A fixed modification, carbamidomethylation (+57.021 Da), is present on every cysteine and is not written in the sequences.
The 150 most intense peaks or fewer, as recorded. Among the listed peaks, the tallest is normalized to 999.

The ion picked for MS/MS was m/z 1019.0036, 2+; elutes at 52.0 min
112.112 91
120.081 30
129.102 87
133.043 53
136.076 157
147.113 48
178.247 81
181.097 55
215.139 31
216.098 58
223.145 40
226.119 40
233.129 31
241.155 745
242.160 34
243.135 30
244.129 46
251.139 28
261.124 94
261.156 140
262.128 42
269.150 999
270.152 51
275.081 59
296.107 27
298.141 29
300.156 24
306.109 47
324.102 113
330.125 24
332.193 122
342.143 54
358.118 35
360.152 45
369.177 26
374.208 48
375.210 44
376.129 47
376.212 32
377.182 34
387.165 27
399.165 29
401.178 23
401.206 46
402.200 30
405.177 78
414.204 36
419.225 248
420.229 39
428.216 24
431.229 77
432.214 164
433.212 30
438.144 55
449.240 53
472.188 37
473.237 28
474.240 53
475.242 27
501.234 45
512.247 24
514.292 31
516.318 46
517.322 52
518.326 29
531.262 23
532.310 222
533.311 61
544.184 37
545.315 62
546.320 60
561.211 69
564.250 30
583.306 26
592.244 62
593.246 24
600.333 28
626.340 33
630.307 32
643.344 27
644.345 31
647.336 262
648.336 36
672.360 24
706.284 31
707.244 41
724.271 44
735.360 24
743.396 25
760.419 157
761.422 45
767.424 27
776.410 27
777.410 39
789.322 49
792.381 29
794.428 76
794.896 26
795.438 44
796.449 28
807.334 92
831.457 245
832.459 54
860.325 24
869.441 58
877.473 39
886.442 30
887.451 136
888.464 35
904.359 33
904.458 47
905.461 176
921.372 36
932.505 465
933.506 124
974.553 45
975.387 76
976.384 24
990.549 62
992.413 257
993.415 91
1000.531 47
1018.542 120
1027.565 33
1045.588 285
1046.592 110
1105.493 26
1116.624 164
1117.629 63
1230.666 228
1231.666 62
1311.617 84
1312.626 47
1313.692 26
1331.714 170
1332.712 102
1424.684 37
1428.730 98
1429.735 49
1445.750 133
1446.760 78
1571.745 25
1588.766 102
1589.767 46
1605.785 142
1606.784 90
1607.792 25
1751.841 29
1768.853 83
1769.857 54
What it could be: {"[Delta:H(2)C(2)]-ELYCNTNALTALDLSANK": 0.90}
Theoretical neutral mass: 2035.9885 Da
Precursor mass error: +2.1 ppm
Order not shown by the fragments: E1-L2
Annotated peaks: y1-H2O at 129.102; immonium C(cam) at 133.043; immonium Y at 136.076; y1 at 147.113; internal-LT at 215.139; internal-NT at 216.098; a2 at 241.155; a2 iso1 at 242.160; y2-NH3 at 244.129; b2-H2O at 251.139; y2 at 261.156; b2 at 269.150; b2 iso1 at 270.152; internal-CN at 275.081; internal-YC-CO at 296.107; internal-ALD at 300.156; internal-YC at 324.102; y3 at 332.193; internal-CNT-H2O at 358.118; internal-CNT at 376.129; internal-NTNA at 401.178; internal-TALD at 401.206; y4-NH3 at 402.200; b3-H2O at 414.204; y4 at 419.225; y4 iso1 at 420.229; b3 at 432.214; internal-YCN at 438.144; y5 at 532.310; y5 iso1 at 533.311; a4 at 564.250; b4 at 592.244; b4 iso1 at 593.246; y6-NH3 at 630.307; y6 at 647.336; y6 iso1 at 648.336; b5 at 706.284; y7-NH3 at 743.396; y7 at 760.419; y7 iso1 at 761.422; b6-H2O at 789.322; b6 at 807.334; y8 at 831.457; y8 iso1 at 832.459; b7-NH3 at 904.359; b7 at 921.372; y9 at 932.505; y9 iso1 at 933.506; b8-NH3 at 975.387; b8-NH3 iso1 at 976.384; b8 at 992.413; b8 iso1 at 993.415; y10 at 1045.588; y10 iso1 at 1046.592; b9 at 1105.493; y11 at 1116.624; y11 iso1 at 1117.629; y12 at 1230.666; y12 iso1 at 1231.666; y13 at 1331.714; y13 iso1 at 1332.712; y14-NH3 at 1428.730; y14-NH3 iso1 at 1429.735; y14 at 1445.750; y14 iso1 at 1446.760; y15-NH3 at 1588.766; y15-NH3 iso1 at 1589.767; y15 at 1605.785; y15 iso1 at 1606.784; y15 iso2 at 1607.792; y16-NH3 at 1751.841; y16 at 1768.853; y16 iso1 at 1769.857

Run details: Sample species: Prevotella intermedia ATCC 25611 = DSM 20706. The sample: strain: ATCC 25611. The digest was prepared with trypsin. The measurements were made on Orbitrap Fusion Lumos.